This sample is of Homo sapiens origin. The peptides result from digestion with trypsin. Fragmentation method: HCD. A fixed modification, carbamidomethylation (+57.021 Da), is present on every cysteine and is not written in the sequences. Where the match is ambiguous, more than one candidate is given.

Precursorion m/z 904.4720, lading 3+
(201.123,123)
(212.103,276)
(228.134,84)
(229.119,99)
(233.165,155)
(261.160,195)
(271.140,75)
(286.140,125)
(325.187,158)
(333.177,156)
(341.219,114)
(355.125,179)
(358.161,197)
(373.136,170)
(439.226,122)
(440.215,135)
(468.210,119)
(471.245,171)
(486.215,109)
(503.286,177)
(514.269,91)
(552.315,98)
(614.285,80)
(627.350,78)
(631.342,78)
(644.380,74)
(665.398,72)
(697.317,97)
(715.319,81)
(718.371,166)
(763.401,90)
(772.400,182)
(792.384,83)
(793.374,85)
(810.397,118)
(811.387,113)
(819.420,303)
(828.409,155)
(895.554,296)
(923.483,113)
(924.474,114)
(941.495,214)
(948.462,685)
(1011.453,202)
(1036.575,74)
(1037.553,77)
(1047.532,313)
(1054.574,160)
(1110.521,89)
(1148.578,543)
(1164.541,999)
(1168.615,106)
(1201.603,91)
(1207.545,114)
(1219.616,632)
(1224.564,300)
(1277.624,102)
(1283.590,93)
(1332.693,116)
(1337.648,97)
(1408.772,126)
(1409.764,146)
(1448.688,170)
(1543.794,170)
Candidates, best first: {"EENIQTLLINPNIATVQ(+0.98)TSQGLADK": "99%"}
Calculated mass: 2710.4025 Da
Matched intensity: 61%
Species: Homo sapiens
Peaks accounted for: 201.12 [internal TV]; 212.10 [internal NP]; 228.13 [internal NI]; 229.12 [internal VQ(+0.98)]; 325.19 [internal INP]; 333.18 [y(3)]; 341.22 [internal LIN]; 355.13 [b(3)-18]; 373.14 [b(3)]; 439.23 [internal INPN]; 468.21 [b(4)-18]; 486.22 [b(4)]; 503.29 [y(5)]; 614.29 [b(5)]; 631.34 [y(6)]; 697.32 [b(6)-18]; 715.32 [b(6)]; 718.37 [y(7)]; 763.40 [y(15)-18^2+]; 772.40 [y(15)^2+]; 810.40 [b(7)-18]; 811.39 [b(7)-17]; 819.42 [y(8)]; 828.41 [b(7)]; 923.48 [b(8)-18]; 924.47 [b(8)-17]; 941.50 [b(8)]; 948.46 [y(9)]; 1036.58 [b(9)-18]; 1037.55 [b(9)-17]; 1047.53 [y(10)]; 1054.57 [b(9)]; 1148.58 [y(11)]; 1168.62 [b(10)]; 1201.60 [y(12)-18]; 1219.62 [y(12)]; 1332.69 [y(13)]; 1543.79 [y(15)]